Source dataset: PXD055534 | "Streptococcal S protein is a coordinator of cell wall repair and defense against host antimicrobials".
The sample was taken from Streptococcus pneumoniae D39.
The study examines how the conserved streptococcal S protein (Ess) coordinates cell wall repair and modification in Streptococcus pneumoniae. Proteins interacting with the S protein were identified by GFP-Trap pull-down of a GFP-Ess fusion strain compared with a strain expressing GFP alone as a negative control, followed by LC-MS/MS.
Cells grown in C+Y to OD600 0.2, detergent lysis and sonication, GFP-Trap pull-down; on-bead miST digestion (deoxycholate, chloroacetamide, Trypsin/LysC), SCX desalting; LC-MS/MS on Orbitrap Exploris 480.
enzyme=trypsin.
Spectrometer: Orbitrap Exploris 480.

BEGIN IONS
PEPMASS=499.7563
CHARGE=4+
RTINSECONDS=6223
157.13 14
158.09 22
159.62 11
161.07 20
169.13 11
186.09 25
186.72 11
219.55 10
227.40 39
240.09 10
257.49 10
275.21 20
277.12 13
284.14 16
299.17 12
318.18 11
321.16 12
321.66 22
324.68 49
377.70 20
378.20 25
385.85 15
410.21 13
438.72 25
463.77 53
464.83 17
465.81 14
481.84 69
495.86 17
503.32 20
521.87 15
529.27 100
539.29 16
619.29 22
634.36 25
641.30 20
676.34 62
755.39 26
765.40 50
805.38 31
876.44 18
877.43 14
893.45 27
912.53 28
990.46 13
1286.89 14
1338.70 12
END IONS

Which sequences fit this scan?
SGRIDFENAIQMMEVKK
Match probability: 99%

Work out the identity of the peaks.
b5 at 529.27, b6 at 676.34, y6 at 765.40, b7 at 805.38, y7 at 893.45, y7-NH3++ at 438.72, y5 at 634.36, y2 at 275.21, y4 at 503.32, y9++ at 539.29, b9 at 990.46, internal-NAI at 299.17

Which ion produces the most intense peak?
The annotation at m/z 529.27 is b5, which stands for the first 5 residues (SGRID), charge 1+.